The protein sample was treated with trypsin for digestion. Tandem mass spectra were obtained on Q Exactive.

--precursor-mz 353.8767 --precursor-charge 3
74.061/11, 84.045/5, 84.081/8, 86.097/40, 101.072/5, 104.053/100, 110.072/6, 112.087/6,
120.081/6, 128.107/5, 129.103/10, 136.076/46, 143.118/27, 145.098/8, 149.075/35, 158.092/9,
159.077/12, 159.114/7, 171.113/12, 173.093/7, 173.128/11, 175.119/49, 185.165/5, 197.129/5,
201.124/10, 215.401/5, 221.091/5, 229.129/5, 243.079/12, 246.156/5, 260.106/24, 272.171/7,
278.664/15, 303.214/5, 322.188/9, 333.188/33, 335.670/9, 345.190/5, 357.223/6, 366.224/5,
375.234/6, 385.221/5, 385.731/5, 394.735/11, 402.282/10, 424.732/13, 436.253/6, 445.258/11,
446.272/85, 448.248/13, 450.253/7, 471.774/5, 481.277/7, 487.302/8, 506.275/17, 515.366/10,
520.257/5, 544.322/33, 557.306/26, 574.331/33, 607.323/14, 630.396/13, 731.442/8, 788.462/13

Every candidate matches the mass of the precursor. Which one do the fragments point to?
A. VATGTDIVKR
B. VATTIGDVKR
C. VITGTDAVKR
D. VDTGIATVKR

Pick A, VATGTDIVKR. b and y ions matched: 11 for A, 8 for B, 3 for C and 3 for D.

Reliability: 0.99
Assigned peaks: 74.061 imm T, 84.081 imm K-NH3, 86.097 imm L/I, 112.087 imm R-NH3, 143.118 a2, 158.092 y1-NH3, 171.113 b2, 175.119 y1, 303.214 y2, 357.223 y6-H2O^2, 366.224 y6^2, 385.731 y7-H2O^2, 394.735 y7^2, 402.282 y3, 436.253 y8-H2O^2, 445.258 y8^2, 471.774 y9-H2O^2, 515.366 y4, 630.396 y5, 731.442 y6, 788.462 y7